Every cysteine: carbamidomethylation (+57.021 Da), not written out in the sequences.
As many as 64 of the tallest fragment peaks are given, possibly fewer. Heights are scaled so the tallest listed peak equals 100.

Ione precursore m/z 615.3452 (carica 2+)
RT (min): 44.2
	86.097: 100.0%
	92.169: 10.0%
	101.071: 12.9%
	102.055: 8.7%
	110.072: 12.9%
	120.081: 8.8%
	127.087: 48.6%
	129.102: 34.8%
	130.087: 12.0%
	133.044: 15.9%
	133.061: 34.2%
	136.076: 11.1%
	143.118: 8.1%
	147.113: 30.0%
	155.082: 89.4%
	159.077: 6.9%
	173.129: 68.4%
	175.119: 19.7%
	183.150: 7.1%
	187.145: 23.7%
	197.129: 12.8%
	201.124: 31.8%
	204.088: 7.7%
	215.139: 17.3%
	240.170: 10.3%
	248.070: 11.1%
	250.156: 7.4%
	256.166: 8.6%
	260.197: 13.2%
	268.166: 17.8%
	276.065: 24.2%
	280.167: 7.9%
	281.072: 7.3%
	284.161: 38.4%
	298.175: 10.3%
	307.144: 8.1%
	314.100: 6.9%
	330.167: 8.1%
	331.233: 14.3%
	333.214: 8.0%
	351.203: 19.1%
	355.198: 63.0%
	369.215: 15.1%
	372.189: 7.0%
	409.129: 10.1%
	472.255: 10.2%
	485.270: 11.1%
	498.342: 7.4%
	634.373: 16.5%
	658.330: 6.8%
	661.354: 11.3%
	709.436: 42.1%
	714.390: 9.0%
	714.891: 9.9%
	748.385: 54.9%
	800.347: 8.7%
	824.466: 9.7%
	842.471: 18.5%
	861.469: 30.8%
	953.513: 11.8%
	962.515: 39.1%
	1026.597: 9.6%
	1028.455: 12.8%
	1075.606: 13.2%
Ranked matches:
  GPLTISAQESVK, probability 99%
PTMs: none
Molecular formula: C53H92N14O19
Monoisotopic mass: 1228.6663 Da
Bonds covered: 7 of 11
Protein match: Intersectin-1 (Itsn1, Q9Z0R4)
Species: Mus musculus
Residues whose order the peaks leave open: G1-P2, A7-E9, S10-V11
Peak identities:
86.097,L/I immonium
101.071,Q immonium
102.055,E immonium
127.087,a(2)+
129.102,y(1)-H2O+
130.087,y(1)-NH3+
147.113,y(1)+
155.082,b(2)+
240.170,a(3)+
250.156,b(3)-H2O+
268.166,b(3)+
333.214,y(3)+
351.203,b(4)-H2O+
369.215,b(4)+
661.354,y(6)+
748.385,y(7)+
861.469,y(8)+
962.515,y(9)+
1075.606,y(10)+

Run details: The sample is from Mus musculus. Sample details: material: brain tryptic digest; dose: 100 ng peptide injected. Proteolysis was carried out with trypsin. Spectra from Q Exactive, fragmentation method HCD.